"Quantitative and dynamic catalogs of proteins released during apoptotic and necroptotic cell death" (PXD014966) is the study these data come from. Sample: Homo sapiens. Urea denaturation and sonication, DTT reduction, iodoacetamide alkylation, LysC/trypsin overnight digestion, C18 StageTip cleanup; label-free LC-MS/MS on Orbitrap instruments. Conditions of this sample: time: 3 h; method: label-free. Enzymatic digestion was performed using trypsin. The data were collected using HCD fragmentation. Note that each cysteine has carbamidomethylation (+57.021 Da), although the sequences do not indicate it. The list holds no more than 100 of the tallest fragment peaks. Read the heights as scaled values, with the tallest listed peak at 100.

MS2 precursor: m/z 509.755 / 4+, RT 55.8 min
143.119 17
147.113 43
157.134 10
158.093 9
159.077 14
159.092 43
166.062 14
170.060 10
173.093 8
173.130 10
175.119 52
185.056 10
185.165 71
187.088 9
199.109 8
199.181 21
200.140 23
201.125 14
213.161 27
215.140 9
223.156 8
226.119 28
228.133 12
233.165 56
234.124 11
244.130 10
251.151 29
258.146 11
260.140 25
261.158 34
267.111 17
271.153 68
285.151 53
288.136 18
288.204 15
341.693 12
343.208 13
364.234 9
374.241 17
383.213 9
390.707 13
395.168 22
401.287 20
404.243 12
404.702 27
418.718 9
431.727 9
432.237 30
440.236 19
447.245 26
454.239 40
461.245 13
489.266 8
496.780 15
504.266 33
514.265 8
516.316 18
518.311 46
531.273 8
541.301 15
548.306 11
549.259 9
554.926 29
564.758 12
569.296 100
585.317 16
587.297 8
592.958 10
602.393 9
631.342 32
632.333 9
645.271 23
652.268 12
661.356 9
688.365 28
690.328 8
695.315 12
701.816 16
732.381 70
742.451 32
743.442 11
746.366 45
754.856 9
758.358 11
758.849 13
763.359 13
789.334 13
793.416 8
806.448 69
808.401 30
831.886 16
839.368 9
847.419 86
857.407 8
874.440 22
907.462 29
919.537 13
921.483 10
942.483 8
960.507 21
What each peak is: y1 +K 147.113 | y4 +DLN 489.266 | y6 +AQ 688.365 | y7 +W 874.440 | y12^2+ 763.359 | b2 +FL 261.158 | b3 +I 374.241 | b13^2+ 831.886 | b13^3+ 554.926 | y2-NH3 244.130 | y7-NH3 857.407 | y11-NH3^2+ 690.328 | y12-NH3^2+ 754.856 | a2 233.165 | W immonium 159.092
Proposed sequence: FLIHEQQEHWAQDLNK
Est. probability: 99%
Mods: none; Theoretical neutral mass: 2034.9912 Da; Bond coverage: 8 of 15; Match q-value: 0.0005; Precursor neutral mass: 2034.991 Da
Probable second peptide in the scan: RQFHLTDDDLLR [z=3] - y1 175.119 | y2 288.204 | y3 401.287 | b3 432.237 | y4 516.316 | b4 569.296 | y5 631.342 | y6 746.366 | y7 847.419